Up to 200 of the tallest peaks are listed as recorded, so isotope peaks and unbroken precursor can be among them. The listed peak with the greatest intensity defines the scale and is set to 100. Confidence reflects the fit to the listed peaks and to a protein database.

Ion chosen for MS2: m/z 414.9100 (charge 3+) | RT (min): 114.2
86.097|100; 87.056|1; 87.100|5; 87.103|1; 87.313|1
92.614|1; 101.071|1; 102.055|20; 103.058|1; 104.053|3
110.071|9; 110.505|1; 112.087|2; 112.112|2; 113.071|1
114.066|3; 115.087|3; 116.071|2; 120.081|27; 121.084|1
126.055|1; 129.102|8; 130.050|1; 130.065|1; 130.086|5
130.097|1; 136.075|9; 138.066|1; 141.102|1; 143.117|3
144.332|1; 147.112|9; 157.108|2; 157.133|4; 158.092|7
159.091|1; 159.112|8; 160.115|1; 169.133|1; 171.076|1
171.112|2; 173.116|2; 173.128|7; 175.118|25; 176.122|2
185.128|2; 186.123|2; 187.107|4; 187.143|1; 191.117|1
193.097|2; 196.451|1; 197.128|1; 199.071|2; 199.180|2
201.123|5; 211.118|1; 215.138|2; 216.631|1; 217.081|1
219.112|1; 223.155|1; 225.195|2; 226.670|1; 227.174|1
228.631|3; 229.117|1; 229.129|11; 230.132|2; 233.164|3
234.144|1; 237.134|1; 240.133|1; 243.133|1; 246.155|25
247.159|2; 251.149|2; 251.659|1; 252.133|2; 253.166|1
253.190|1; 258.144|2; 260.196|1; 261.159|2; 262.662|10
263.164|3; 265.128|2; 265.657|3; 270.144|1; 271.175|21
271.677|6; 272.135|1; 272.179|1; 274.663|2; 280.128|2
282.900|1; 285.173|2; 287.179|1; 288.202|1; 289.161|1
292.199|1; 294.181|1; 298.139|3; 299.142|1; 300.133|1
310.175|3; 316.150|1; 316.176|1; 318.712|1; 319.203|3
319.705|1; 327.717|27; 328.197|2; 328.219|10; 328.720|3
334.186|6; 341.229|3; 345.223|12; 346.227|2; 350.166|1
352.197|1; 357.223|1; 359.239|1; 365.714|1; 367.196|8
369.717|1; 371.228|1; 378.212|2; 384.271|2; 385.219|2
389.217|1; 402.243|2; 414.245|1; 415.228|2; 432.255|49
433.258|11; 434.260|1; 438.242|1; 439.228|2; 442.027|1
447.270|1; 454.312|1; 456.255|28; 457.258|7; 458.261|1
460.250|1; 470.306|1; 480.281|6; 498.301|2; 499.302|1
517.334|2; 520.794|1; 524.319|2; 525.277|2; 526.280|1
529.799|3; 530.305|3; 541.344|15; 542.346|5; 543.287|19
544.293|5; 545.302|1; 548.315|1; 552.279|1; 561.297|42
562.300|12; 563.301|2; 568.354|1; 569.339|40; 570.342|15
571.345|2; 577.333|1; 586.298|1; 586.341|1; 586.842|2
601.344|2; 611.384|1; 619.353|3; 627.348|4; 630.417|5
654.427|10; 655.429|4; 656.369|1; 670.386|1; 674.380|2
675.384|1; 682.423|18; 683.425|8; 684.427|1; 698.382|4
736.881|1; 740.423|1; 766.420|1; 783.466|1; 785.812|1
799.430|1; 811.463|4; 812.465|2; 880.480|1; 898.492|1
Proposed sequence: ALRDLLESVAR
Confidence: near certain
Mods: none; Elemental formula: C53H95N17O17; Calculated mass: 1241.7092 Da; Mass error: -0.8 ppm; Cleavages seen: 10 of 10; Precursor neutral mass: 1241.708 Da
Assignments:
86.097: Imm-L/I
87.100: Imm-L/I iso1
102.055: Imm-E
103.058: Imm-E iso1
112.087: Imm-R-NH3
143.117: internal VA-CO
157.108: y1-H2O
157.133: a2
158.092: y1-NH3
159.112: internal SV-CO
160.115: internal SV-CO iso1
171.112: internal VA
173.116: y3++
175.118: y1
176.122: y1 iso1
185.128: b2
187.107: internal SV
199.071: internal ES-H2O
199.180: internal LL-CO
201.123: internal DL-CO
215.138: internal LE-CO
216.631: y4++
217.081: internal ES
227.174: internal LL
228.631: b4++
229.117: internal DL
229.129: y2-NH3
230.132: y2-NH3 iso1
240.133: internal SVA-H2O
243.133: internal LE
246.155: y2
247.159: y2 iso1
258.144: internal SVA
272.135: internal RD
285.173: b5++
298.139: internal ESV-H2O
299.142: internal ESV-H2O iso1
316.150: internal ESV
328.197: y3-NH3
341.229: b3
345.223: y3
346.227: y3 iso1
385.219: internal LRD
414.245: y4-H2O
432.255: y4
433.258: y4 iso1
434.260: y4 iso2
438.242: b4-H2O
439.228: b4-NH3
456.255: b4
457.258: b4 iso1
458.261: b4 iso2
498.301: internal LRDL
499.302: internal LRDL iso1
520.794: y9-H2O++
529.799: y9++
530.305: y9++ iso1
541.344: a5
542.346: a5 iso1
543.287: y5-H2O
544.293: y5-H2O iso1
561.297: y5
562.300: y5 iso1
563.301: y5 iso2
569.339: b5
570.342: b5 iso1
571.345: b5 iso2
577.333: y10-H2O++
586.341: y10++
586.842: y10++ iso1
654.427: a6
655.429: a6 iso1
656.369: y6-H2O
674.380: y6
675.384: y6 iso1
682.423: b6
683.425: b6 iso1
684.427: b6 iso2
783.466: a7
811.463: b7
812.465: b7 iso1
880.480: b8-H2O
898.492: b8

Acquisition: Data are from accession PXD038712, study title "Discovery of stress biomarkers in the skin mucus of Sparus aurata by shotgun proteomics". The sample comes from Sparus aurata. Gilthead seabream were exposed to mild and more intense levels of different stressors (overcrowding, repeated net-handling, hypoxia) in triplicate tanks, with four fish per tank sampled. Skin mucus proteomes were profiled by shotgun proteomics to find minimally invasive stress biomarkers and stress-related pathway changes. Sample conditions: material: skin mucus; treatment: repeated net-handling. The protease here was trypsin. Spectra from Q Exactive.